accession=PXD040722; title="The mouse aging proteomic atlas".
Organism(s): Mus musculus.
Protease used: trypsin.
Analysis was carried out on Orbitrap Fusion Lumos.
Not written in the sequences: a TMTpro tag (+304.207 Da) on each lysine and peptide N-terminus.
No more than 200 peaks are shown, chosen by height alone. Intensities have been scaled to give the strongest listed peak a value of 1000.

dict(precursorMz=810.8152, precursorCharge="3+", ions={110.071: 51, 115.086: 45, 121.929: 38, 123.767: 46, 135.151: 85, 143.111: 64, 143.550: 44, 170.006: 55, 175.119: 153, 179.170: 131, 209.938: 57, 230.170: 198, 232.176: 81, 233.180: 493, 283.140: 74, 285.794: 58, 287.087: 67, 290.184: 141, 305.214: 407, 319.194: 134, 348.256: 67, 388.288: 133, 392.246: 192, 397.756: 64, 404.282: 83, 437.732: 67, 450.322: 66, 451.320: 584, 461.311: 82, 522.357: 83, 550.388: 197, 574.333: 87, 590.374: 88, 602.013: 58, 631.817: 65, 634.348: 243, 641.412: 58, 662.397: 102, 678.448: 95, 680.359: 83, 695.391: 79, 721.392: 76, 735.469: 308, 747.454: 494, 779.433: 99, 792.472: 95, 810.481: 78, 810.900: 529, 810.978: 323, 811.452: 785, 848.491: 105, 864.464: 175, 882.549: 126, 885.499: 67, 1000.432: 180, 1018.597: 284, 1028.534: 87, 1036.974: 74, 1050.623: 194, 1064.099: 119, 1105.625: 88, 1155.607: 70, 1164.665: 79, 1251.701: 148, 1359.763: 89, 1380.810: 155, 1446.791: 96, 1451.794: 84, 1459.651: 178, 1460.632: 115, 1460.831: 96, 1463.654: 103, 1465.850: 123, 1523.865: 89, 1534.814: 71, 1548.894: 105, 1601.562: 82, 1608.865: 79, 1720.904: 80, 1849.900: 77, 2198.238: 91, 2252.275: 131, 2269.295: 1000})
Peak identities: 451.320: y(1)+; 550.388: y(2)+; 678.448: y(3)+; 735.469: y(4)+; 1050.623: y(7)+; 1164.665: y(9)+; 1251.701: y(10)+; 392.246: b(1)+; 634.348: b(4)+; 590.374: b(6)++; 662.397: b(8)++; 1380.810: b(9)+; 1548.894: b(11)+; 848.491: b(12)++; 1460.831: b(10)-NH3+; 283.140: internal-GGPA; 305.214: tag ion; 135.151: tag reporter
Possible identities:
  SGGQLKSGGPAFGQVK: firm
Explained intensity: 26%; Bonds covered: 11 of 15; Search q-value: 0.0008; Residues whose order the peaks leave open: G2-Q4, L5-K6, P10-A11